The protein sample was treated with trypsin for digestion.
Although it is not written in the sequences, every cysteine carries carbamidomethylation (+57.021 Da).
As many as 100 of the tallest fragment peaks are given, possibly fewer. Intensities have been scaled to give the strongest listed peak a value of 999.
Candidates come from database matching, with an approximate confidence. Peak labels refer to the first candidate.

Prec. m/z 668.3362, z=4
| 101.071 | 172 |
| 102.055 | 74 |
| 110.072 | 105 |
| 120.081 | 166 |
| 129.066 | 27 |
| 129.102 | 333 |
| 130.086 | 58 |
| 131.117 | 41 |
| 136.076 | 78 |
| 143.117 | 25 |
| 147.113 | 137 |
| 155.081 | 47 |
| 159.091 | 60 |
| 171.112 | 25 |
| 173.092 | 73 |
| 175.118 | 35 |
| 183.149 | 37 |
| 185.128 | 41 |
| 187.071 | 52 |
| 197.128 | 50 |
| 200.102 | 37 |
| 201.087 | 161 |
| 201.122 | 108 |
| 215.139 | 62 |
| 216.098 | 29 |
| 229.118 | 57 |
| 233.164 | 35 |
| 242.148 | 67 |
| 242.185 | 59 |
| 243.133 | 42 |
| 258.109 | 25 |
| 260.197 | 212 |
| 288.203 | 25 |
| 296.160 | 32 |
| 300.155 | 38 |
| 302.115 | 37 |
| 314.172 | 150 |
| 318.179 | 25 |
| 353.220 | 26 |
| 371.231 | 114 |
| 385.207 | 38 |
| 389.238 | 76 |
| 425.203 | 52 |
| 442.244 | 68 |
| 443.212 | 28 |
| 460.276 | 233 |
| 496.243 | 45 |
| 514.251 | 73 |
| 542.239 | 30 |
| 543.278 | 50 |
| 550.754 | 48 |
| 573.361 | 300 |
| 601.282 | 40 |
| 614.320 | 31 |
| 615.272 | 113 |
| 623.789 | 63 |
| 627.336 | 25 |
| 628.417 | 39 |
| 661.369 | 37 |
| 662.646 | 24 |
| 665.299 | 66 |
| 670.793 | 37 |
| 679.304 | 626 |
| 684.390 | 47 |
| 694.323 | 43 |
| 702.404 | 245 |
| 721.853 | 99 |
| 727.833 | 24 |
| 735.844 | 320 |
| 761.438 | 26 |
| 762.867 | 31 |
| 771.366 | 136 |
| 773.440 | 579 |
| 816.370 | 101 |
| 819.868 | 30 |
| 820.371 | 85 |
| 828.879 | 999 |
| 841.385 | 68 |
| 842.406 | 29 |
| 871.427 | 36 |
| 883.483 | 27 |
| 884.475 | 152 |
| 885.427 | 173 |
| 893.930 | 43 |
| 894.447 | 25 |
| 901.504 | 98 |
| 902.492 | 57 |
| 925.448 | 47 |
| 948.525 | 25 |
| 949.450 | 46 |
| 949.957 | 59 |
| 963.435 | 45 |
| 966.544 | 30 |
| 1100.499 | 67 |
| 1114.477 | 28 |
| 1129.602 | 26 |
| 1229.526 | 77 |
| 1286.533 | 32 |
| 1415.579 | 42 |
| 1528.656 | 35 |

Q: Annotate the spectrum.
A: 147.11: y1 +K | 260.20: y2 +L | 389.24: y3 +E | 460.28: y4 +A | 573.36: y5 +I | 702.40: y6 +Q[Deamidated] | 773.44: y7 +A | 901.50: y8 +Q | 1129.60: y10 +DL | 242.19: b2 +KL | 371.23: b3 +E | 543.28: b5 +GD | 614.32: b6 +A | 816.37: b8 +SD | 963.44: b9 +F | 1100.50: b10 +H | 550.75: b10^2+ | 615.27: b11^2+ +E | 679.30: b12^2+ +Q | 735.84: b13^2+ +I | 771.37: b14^2+ +A | 828.88: b15^2+ +D | 885.43: b16^2+ +L | 949.45: b17^2+ +Q | 129.10: y1-18 | 130.09: y1-17 | 684.39: y6-18 | 883.48: y8-18 | 884.48: y8-17 | 442.24: y8-18^2+ | 353.22: b3-18 | 542.24: b10-17^2+ | 670.79: b12-17^2+ | 819.87: b15-18^2+ | 820.37: b15-17^2+ | 173.09: int. AQ[Deamidated]-28 | 185.13: int. IA | 187.07: int. EG | 200.10: int. QA | 201.09: int. AQ[Deamidated] | 201.12: int. DL-28 | 215.14: int. LE-28 | 229.12: int. DL | 242.15: int. QI | 243.13: int. LE | 258.11: int. EQ | 300.16: int. LEG | 314.17: int. AQ[Deamidated]I | 385.21: int. AQ[Deamidated]IA | 443.21: int. Q[Deamidated]IAE | 101.07: imm Q | 102.06: imm E | 110.07: imm H | 120.08: imm F | 949.96: b17^2+ iso1

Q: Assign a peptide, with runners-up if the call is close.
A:
1) KLEGDASDFHEQIADLQAQ[Deamidated]IAELK, probability 99%

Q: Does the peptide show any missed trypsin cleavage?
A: n = 1; after K1.

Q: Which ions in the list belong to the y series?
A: y1, y2, y3, y4, y5, y6, y7, y8 and y10.